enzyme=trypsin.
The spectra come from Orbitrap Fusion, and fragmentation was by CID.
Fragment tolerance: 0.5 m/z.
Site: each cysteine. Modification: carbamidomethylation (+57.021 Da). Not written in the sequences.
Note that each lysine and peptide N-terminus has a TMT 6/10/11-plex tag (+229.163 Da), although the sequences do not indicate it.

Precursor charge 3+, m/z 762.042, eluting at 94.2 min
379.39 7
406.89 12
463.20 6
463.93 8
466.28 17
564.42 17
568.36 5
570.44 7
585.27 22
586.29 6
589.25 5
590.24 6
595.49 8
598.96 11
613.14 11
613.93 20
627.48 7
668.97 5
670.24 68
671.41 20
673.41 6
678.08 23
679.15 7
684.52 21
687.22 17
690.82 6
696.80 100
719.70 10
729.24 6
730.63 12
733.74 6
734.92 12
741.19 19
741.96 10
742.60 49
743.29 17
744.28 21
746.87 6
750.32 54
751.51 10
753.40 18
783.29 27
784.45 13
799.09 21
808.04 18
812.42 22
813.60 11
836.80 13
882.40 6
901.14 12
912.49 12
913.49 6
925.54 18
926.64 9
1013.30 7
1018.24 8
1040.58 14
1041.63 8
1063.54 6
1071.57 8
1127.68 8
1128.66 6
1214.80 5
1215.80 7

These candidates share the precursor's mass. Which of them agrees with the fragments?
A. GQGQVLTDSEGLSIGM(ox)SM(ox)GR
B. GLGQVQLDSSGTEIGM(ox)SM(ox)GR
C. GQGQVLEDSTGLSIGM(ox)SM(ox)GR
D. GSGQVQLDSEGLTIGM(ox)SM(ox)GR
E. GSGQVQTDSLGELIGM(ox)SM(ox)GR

Choice B, GLGQVQLDSSGTEIGM(ox)SM(ox)GR.

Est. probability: 99%
Peaks accounted for: 466.28 y4, 568.36 b4-17, 585.27 b4, 586.29 b4 13C, 598.96 b10-18(2+), 613.14 y5, 613.93 y12-18(2+), 627.48 b11-18(2+), 670.24 y6, 671.41 y6 13C, 678.08 b12-18(2+), 684.52 b5, 742.60 b13-18(2+), 783.29 y7, 784.45 y7 13C, 799.09 b14-18(2+), 808.04 b14(2+), 812.42 b6, 813.60 b6 13C, 901.14 b16-18(2+), 912.49 y8, 913.49 y8 13C, 925.54 b7, 926.64 b7 13C, 1013.30 y9, 1040.58 b8, 1041.63 b8 13C, 1127.68 b9, 1128.66 b9 13C